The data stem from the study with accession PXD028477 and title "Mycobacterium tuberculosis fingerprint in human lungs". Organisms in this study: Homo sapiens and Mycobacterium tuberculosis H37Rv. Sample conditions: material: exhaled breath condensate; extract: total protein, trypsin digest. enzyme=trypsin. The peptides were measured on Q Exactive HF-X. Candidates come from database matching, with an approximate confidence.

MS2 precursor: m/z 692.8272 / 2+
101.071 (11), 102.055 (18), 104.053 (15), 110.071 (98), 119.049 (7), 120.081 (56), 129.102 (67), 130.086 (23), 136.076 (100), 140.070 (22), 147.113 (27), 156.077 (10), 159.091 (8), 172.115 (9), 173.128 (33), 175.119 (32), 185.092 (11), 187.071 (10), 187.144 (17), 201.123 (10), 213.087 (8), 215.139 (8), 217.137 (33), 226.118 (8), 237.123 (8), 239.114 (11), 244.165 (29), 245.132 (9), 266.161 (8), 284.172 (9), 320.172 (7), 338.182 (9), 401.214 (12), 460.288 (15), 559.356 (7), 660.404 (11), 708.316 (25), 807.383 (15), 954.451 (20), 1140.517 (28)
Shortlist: {"MLGEFVSETESR": 0.85}
Mods: none
Calculated monoisotopic mass: 1383.6340 Da
Matched intensity: 29%
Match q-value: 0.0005
From protein: Fibrinogen alpha chain (FGA, P02671)
Residues: 536-547
Protein's organism: Homo sapiens
Specificity: one end was not made by the enzyme
Order taken from the database: M1-L2, G3-E4, S7-S11
Peak annotations:
y1 +R	175.119
y6	708.316
y7 +V	807.383
y8 +F	954.451
y10 +GE	1140.517
b2 +ML	245.132
a2	217.137
imm(E)	102.055
imm(M)	104.053
imm(F)	120.081